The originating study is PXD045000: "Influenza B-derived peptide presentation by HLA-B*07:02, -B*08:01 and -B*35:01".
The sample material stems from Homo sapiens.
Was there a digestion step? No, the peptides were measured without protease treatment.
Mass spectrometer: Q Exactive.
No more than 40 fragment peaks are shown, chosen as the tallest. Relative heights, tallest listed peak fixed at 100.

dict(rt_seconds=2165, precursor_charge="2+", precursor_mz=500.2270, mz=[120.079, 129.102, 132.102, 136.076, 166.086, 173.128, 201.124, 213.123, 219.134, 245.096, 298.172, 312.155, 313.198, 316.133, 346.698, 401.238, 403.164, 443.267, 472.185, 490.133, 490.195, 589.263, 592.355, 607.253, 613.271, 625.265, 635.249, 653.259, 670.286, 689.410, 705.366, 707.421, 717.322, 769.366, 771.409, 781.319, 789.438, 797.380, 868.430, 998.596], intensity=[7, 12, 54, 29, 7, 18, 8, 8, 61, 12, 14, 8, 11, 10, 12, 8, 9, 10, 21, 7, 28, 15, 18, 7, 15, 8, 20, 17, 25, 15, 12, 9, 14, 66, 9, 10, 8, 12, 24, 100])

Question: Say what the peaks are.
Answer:
132.102: y1
136.076: Y immonium
201.124: y2-18
219.134: y2
245.096: b2
316.133: b3
403.164: b4
472.185: b5-18
490.195: b5
589.263: b6-64
625.265: a6
635.249: b6-18
653.259: b6
717.322: b7-64
781.319: b7

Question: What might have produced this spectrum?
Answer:
  M(ox)PASSYQSL: high, 99%

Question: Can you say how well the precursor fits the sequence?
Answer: m/z (calc) = 500.2262; error = +1.5 ppm.

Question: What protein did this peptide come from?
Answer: Hyccin 2 (HYCC2, Q8IXS8), residues 195 to 203.

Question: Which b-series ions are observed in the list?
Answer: b2, b3, b4, b5, b6 and b7.